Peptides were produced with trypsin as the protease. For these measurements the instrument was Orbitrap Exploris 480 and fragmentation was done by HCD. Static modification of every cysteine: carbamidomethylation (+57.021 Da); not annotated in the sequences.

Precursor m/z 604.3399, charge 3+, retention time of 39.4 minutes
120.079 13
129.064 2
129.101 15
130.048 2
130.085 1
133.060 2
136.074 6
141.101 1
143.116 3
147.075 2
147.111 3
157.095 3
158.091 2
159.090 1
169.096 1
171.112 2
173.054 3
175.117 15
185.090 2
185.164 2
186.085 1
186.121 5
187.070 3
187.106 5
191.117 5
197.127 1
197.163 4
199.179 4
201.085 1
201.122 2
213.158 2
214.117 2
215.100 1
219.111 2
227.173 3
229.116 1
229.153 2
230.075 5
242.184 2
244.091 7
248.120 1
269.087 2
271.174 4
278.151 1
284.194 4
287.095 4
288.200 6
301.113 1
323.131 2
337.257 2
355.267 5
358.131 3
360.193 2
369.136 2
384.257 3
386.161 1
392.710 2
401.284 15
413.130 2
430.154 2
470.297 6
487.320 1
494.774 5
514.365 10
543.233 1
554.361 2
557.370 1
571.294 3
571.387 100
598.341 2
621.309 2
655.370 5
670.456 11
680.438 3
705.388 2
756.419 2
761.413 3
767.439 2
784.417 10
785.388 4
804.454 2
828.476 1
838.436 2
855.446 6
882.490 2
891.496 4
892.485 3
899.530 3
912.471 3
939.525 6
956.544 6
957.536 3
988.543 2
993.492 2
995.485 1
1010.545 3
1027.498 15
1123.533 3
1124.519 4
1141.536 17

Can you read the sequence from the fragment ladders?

Neutral precursor mass: 1809.998 Da, from m/z 604.3399 at charge 3+.

Starting from water plus a proton (19.018), the y series reads from the C-terminus:
y1 175.117: +156.099 = R
y2 288.200: +113.083 = L/I
y3 401.284: +113.084 = L/I
y4 514.365: +113.081 = L/I
y5 571.387: +57.022 = G
y6 670.456: +99.069 = V
y8 899.530: +229.074 = possibly D + N (order not shown)
y9 956.544: +57.014 = G
Between the last y ion and the whole peptide (MH+): 854.46 = an open gap

b ions, from the N-terminus, starting at a proton (1.007):
b2 242.184: +241.177 = possibly K + L/I (order not shown)
b3 355.267: +113.083 = L/I
b4 470.297: +115.030 = D
b6 655.370: +185.073 = possibly A + N, or G + Q (order not shown)
b7 784.417: +129.047 = E
b8 855.446: +71.029 = A
b9 912.471: +57.025 = G
b10 1027.498: +115.027 = D
b11 1141.536: +114.038 = N

Reading, N- to C-terminus: <241.177>LD<185.073>EAGDNVGLLLR (unresolved stretches are given as masses). L is written for L/I.

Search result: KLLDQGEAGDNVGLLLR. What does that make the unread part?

- KL: calculated 241.179, observed 241.177
- QG: calculated 185.080, observed 185.073
Whole peptide: calculated 1809.995 Da, measured 1809.998.

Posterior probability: 99%
Fragment assignments: 175.117 y1 | 288.200 y2 | 401.284 y3 | 514.365 y4 | 571.387 y5 | 670.456 y6 | 899.530 y8 | 956.544 y9 | 242.184 b2 | 355.267 b3 | 470.297 b4 | 655.370 b6 | 784.417 b7 | 392.710 b7(2+) | 855.446 b8 | 912.471 b9 | 1027.498 b10 | 1141.536 b11 | 158.091 y1-NH3 | 271.174 y2-NH3 | 384.257 y3-NH3 | 554.361 y5-NH3 | 882.490 y8-NH3 | 939.525 y9-NH3 | 1010.545 y10-NH3 | 337.257 b3-H2O | 1123.533 b11-H2O | 1124.519 b11-NH3 | 756.419 a7 | 129.064 internal AG | 129.101 internal VG-CO | 143.116 internal GL-CO | 157.095 internal VG | 171.112 internal GL | 173.054 internal GD | 186.085 internal QG | 186.121 internal NV-CO | 187.070 internal GE | 199.179 internal LL-CO | 201.085 internal EA | 201.122 internal LD-CO | 214.117 internal NV | 227.173 internal LL | 229.116 internal LD | 230.075 internal DN | 244.091 internal DQ | 284.194 internal GLL | 287.095 internal GDN | 301.113 internal DQG | 358.131 internal AGDN | 386.161 internal QGEA | 430.154 internal DQGE